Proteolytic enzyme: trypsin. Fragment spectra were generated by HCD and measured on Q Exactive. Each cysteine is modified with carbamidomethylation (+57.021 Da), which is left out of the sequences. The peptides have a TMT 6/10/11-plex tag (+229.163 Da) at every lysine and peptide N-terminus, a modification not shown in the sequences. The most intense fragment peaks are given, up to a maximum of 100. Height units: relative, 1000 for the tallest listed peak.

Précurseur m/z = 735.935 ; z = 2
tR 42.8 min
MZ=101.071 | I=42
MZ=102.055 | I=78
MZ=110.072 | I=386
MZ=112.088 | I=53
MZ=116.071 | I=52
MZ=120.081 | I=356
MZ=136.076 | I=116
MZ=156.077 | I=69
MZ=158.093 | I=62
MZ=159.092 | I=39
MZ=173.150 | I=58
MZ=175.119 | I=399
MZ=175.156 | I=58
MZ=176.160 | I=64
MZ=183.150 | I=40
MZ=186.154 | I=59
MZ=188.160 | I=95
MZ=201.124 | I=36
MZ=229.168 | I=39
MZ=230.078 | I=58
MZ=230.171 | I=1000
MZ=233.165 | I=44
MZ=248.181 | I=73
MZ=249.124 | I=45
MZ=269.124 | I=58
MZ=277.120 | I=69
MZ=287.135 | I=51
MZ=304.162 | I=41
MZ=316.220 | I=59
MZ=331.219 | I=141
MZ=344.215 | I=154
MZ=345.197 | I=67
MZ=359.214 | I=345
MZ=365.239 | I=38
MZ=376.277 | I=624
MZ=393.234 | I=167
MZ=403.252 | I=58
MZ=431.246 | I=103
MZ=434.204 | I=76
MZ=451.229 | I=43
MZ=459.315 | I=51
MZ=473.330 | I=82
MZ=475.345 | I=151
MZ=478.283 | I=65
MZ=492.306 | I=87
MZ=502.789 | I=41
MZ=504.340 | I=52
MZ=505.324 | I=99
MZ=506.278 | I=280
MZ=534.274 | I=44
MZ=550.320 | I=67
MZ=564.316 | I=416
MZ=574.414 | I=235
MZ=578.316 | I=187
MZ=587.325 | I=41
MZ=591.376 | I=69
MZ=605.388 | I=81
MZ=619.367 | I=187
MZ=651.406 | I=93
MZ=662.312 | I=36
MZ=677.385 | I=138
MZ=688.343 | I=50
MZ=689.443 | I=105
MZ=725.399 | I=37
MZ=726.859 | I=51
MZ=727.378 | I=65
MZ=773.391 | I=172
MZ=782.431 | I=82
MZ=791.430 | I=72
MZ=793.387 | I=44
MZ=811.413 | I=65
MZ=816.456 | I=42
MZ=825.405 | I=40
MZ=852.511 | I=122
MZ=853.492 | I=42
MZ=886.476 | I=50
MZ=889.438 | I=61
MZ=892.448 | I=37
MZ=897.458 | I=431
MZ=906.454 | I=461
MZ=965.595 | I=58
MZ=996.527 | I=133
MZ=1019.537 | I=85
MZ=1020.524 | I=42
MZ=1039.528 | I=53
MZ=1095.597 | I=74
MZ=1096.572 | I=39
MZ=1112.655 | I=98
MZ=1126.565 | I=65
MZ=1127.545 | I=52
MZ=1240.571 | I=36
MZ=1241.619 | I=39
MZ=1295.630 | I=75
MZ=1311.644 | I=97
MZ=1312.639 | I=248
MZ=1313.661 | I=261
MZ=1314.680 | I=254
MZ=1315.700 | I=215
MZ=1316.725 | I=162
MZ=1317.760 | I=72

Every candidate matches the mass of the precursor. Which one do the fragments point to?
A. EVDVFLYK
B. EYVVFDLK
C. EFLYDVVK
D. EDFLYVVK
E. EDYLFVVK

Answer: C
b and y ions matched to peaks: 4 for A, 4 for B, 14 for C, 8 for D and 8 for E.

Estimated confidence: firm, 99%
Interpreted peaks: 102.055 immonium E, 120.081 immonium F, 136.076 immonium Y, 230.171 whole tag, 331.219 a1, 359.214 b1, 376.277 y1, 475.345 y2, 478.283 a2, 506.278 b2, 574.414 y3, 591.376 a3, 619.367 b3, 689.443 y4, 782.431 b4, 852.511 y5, 897.458 b5, 965.595 y6, 996.527 b6, 1095.597 b7, 1112.655 y7